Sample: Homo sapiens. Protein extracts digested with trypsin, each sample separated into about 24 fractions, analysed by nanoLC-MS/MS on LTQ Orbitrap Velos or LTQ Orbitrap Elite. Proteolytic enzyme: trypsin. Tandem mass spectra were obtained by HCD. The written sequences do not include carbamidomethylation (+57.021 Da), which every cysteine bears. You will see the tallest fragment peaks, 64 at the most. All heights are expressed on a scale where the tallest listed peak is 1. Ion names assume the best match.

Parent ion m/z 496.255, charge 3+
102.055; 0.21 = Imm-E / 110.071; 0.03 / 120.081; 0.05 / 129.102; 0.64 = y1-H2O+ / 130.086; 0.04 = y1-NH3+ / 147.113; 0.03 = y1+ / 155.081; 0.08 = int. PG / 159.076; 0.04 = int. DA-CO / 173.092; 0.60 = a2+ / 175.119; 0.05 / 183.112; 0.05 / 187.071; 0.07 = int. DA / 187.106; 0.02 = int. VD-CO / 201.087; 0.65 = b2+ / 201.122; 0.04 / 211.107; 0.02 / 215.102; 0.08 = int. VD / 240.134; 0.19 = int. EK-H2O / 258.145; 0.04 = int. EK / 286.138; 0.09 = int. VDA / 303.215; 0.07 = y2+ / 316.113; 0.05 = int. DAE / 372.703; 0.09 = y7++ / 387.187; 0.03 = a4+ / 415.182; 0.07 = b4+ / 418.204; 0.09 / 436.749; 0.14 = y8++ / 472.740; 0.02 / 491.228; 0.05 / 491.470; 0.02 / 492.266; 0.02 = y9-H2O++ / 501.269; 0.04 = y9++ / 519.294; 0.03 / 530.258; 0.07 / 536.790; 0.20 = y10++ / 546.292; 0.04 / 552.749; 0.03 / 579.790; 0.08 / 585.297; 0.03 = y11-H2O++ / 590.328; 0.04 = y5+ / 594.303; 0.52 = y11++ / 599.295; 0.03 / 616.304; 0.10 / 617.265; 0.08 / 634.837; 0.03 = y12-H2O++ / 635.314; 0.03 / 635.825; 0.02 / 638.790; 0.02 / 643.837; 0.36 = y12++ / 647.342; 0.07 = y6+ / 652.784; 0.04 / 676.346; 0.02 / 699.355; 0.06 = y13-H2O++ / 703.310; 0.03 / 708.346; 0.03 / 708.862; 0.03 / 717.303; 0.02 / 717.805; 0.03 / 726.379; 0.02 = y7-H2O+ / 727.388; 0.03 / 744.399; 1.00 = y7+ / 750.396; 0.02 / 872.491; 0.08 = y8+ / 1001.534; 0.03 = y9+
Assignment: AEVDAEKPGATDRK
Match probability: 0.99
Modifications: none
Chemical formula: C61H103N19O24
Calculated monoisotopic mass: 1485.7423 Da
Backbone bonds with an ion: 10 of 13
Source protein: Rho guanine nucleotide exchange factor 1 (ARHGEF1, Q92888)
Organism: Homo sapiens